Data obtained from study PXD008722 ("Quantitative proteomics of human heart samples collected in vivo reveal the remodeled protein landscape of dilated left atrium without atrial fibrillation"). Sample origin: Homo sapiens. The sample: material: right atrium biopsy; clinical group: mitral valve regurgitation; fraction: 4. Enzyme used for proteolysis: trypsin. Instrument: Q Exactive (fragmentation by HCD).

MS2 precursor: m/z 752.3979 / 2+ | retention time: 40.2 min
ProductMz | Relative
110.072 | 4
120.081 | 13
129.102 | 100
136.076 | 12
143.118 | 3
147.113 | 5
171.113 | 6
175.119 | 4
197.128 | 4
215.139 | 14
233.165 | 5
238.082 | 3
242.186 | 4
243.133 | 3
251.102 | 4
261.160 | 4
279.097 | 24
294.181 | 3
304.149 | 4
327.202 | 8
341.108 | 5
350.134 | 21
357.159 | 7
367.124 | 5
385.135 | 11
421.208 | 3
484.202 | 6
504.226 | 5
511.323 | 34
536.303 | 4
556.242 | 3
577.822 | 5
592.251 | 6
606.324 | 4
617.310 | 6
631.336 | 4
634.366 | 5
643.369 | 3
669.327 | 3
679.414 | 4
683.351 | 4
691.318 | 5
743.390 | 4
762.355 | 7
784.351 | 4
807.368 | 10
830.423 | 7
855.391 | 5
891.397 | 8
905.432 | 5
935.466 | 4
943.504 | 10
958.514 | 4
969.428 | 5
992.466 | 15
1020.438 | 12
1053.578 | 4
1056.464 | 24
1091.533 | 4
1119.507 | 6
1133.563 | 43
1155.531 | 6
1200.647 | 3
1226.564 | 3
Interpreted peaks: y3 304.15, y7 807.37, y8 935.47, y10 1133.56, y11(2+) 631.34, b2 243.13, b9 1053.58, b10 1200.65, b6-H2O 679.41, a2 215.14, precursor-H2O(2+) 743.39, imm. F 120.08
Candidate: ELKPTKPMQFLGD
Estimated confidence: very strong
Calculated monoisotopic mass: 1502.7803 Da
Explained intensity: 19%
Bond coverage: 6 of 12
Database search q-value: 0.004
Protein match: Phosphoglycerate mutase 2 (PGAM2, P15259)
Protein positions: 223-235
Species: Homo sapiens
Neutral mass: 1502.781 Da
Cleavage: one end was not made by the enzyme
Order taken from the database: E1-L2, P4-T5, P7-Q9, L11-D13